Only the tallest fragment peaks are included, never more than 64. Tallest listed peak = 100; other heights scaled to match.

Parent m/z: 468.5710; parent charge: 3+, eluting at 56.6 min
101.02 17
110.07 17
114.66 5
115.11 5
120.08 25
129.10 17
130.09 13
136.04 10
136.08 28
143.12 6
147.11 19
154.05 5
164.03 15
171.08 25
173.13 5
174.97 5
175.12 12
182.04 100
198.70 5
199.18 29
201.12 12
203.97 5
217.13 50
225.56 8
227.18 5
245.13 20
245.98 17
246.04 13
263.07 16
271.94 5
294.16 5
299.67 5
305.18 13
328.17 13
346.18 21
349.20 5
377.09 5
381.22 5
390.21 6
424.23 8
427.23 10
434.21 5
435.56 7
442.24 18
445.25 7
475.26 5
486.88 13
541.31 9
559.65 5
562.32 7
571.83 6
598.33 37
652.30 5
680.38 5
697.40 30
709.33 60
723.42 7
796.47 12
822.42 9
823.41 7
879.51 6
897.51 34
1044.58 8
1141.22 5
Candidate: DM(ox)PFTVVGVHSAK 99%
PTMs: oxidation on M2
Molecular formula: C62H98N16O19S
Error: -0.2 ppm
Bonds covered: 10 of 12
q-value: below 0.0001
Order taken from the database: D1-M2, S11-A12
Peak identities:
101.02 17 unknown
110.07 17 imm. H
114.66 5 unknown
115.11 5 unknown
120.08 25 imm. F
129.10 17 y1-H2O
130.09 13 y1-NH3
136.04 10 unknown
136.08 28 unknown
143.12 6 unknown
147.11 19 y1
154.05 5 unknown
164.03 15 unknown
171.08 25 unknown
173.13 5 unknown
174.97 5 unknown
175.12 12 unknown
182.04 100 unknown
198.70 5 unknown
199.18 29 unknown
201.12 12 y2-NH3
203.97 5 unknown
217.13 50 unknown
225.56 8 unknown
227.18 5 unknown
245.13 20 unknown
245.98 17 unknown
246.04 13 unknown
263.07 16 b2
271.94 5 unknown
294.16 5 internal GVH
299.67 5 y6 2+
305.18 13 y3
328.17 13 internal PFT-H2O
346.18 21 internal PFT
349.20 5 y7 2+
377.09 5 unknown
381.22 5 y11 3+
390.21 6 unknown
424.23 8 y4-H2O
427.23 10 unknown
434.21 5 unknown
435.56 7 unknown
442.24 18 y4
445.25 7 internal PFTV
475.26 5 unknown
486.88 13 unknown
541.31 9 y5
559.65 5 unknown
562.32 7 y11-H2O 2+
571.83 6 unknown
598.33 37 y6
652.30 5 unknown
680.38 5 y7-NH3
697.40 30 y7
709.33 60 unknown
723.42 7 unknown
796.47 12 y8
822.42 9 unknown
823.41 7 unknown
879.51 6 y9-H2O
897.51 34 y9
1044.58 8 y10
1141.22 5 unknown

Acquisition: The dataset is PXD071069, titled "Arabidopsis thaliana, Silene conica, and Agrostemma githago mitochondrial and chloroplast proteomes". Sample conditions: organism: Arabidopsis thaliana; strain: Col-0; material: purified chloroplasts from rosette leaves; time: about 9 weeks after sowing; medium: potting mix, short day (10 h light); extract: PreOmics iST lysis, S-trap tryptic digest. Proteolytic enzyme: trypsin. Recorded with HCD fragmentation (instrument: Q Exactive HF).